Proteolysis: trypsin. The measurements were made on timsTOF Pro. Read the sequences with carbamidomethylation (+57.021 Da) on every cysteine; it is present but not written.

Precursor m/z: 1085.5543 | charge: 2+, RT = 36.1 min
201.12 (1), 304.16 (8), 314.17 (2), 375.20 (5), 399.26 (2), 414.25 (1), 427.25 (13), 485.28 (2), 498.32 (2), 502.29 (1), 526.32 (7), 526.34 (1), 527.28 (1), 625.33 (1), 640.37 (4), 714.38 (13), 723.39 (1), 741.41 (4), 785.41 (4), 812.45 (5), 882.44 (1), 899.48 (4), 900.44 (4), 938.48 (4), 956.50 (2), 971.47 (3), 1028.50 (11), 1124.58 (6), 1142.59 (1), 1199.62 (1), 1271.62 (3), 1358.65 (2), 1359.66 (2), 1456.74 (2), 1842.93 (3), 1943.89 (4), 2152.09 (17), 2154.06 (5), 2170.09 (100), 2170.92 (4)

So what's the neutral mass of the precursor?
It comes to 2169.094 Da, via (m/z − 1.00728) × 2.

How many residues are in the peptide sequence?
The peptide has 22 residues.

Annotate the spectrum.
304.16 y2 +ER, 375.20 y3 +A, 714.38 y6 +PEI, 785.41 y7 +A, 900.44 y8 +D, 971.47 y9 +A, 1028.50 y10 +G, 1271.62 y13 +GSV, 1358.65 y14 +S, 1842.93 y19, 427.25 b4, 526.32 b5 +V, 640.37 b6 +N, 741.41 b7 +T, 812.45 b8 +A, 899.48 b9 +S, 956.50 b10 +G, 1142.59 b12 +SV, 1199.62 b13 +G, 1456.74 b16 +ADA, 882.44 y8-H2O, 723.39 b7-H2O, 938.48 b10-H2O, 1124.58 b12-H2O, 201.12 a2, 399.26 a4, 498.32 a5, 2170.09 prec, 314.17 internal DVV, 1359.66 y14 13C

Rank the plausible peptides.
IDVVVNTASGSVGADAPEIAER, probability 0.99